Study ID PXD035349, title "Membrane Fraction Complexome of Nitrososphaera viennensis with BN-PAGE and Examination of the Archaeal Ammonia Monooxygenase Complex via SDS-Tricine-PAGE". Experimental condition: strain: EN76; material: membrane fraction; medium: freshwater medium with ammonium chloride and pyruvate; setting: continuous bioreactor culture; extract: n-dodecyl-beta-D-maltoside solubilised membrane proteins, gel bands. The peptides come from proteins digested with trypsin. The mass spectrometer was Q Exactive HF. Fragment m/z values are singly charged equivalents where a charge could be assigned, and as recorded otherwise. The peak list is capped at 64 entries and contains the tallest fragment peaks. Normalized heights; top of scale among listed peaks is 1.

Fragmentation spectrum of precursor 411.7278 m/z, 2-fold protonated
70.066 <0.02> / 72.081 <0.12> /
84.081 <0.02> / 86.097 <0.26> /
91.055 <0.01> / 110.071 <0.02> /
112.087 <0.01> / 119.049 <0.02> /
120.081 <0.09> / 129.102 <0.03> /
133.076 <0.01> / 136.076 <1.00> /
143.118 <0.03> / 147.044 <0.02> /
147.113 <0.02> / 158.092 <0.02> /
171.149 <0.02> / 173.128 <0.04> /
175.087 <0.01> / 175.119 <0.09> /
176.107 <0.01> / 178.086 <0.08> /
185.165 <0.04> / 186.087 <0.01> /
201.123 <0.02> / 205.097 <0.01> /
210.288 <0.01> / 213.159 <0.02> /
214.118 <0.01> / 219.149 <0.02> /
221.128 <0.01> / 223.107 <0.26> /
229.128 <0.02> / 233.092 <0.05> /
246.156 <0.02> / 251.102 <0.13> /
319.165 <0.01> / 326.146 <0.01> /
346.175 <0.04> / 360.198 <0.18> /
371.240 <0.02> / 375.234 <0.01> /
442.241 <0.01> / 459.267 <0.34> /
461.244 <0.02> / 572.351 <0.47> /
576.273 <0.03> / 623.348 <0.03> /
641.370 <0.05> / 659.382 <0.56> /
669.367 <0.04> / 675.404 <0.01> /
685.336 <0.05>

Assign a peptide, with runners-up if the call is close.
* YSLVNAR (confidence 0.99)

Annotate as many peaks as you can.
175.119 -> y1; 246.156 -> y2; 360.198 -> y3; 459.267 -> y4; 572.351 -> y5; 659.382 -> y6; 251.102 -> b2; 158.092 -> y1-NH3; 229.128 -> y2-NH3; 442.241 -> y4-NH3; 641.370 -> y6-H2O; 233.092 -> b2-H2O; 346.175 -> b3-H2O; 223.107 -> a2; 173.128 -> int SL-CO; 185.165 -> int LV-CO; 186.087 -> int NA; 201.123 -> int SL; 213.159 -> int LV; 214.118 -> int VN; 72.081 -> imm(V); 86.097 -> imm(L/I); 112.087 -> imm(R-NH3); 136.076 -> imm(Y)

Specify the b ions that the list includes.
b2.

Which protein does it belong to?
Peptide/opine/nickel ABC uptake transporter, substrate-binding protein (NVIE_016160, A0A060HK31), residues 384 to 390.

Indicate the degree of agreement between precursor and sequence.
Calculated m/z: 411.7271; error: +1.8 ppm.

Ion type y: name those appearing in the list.
y1, y2, y3, y4, y5 and y6.